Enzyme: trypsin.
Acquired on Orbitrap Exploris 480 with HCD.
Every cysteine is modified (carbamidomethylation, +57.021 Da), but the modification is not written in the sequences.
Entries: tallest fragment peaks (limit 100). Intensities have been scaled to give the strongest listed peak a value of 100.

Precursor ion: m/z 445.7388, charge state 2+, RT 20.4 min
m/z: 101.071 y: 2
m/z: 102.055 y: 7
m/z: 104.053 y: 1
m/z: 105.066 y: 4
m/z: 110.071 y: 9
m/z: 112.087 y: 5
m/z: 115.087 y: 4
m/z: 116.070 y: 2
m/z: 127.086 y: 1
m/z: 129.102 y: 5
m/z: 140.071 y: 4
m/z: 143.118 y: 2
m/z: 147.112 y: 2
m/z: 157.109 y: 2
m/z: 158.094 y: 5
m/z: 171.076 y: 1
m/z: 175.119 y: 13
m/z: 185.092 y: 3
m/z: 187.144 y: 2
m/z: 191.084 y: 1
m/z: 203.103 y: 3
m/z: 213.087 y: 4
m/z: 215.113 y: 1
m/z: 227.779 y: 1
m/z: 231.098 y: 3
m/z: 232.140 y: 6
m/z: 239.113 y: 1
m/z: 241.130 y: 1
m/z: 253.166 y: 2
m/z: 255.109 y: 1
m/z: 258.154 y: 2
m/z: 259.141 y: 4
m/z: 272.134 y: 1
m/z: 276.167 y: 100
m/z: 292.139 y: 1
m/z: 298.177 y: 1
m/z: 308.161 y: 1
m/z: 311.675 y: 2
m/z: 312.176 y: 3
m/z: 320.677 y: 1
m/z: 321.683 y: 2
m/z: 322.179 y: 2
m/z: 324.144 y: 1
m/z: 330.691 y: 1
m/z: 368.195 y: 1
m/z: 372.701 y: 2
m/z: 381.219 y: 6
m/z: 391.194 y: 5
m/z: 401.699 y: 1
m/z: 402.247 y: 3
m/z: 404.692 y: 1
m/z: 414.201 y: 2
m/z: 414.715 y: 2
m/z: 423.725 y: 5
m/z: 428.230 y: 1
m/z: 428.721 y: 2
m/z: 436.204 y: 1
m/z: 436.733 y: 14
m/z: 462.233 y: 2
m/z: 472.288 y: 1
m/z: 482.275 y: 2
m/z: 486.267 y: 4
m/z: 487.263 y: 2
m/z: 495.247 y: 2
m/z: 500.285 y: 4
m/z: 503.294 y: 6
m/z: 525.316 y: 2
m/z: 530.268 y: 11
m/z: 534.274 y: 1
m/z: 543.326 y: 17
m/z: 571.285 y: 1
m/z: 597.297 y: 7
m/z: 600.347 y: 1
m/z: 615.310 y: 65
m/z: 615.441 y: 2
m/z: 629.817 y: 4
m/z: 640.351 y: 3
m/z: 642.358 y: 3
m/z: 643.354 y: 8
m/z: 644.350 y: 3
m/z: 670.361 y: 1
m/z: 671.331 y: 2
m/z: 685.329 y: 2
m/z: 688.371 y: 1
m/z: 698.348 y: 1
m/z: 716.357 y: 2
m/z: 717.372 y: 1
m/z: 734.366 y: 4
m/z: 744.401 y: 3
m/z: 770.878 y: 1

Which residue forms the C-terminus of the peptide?
Arginine (R)

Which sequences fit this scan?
{"ETIRDTR": "90%"}

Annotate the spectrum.
276.17,y2
615.31,b5
436.73,prec-H2O(2+)
175.12,y1
530.27,y4-NH3
643.35,y5-NH3
597.30,b5-H2O
102.06,a1
381.22,y6(2+)
391.19,y3
158.09,y1-NH3
112.09,imm. R-NH3
500.29,b4
259.14,y2-NH3
213.09,b2-H2O
486.27,internal TIRD
231.10,b2
203.10,a2
744.40,y6-NH3
258.15,y2-H2O
482.28,b4-H2O
157.11,y1-H2O
322.18,y5-NH3(2+)
716.36,b6
372.70,y6-NH3(2+)
698.35,b6-H2O
308.16,b5(2+)
330.69,y5(2+)
472.29,a4
272.13,internal RD

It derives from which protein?
Titin (Ttn, A2ASS6), residues 28907 to 28913.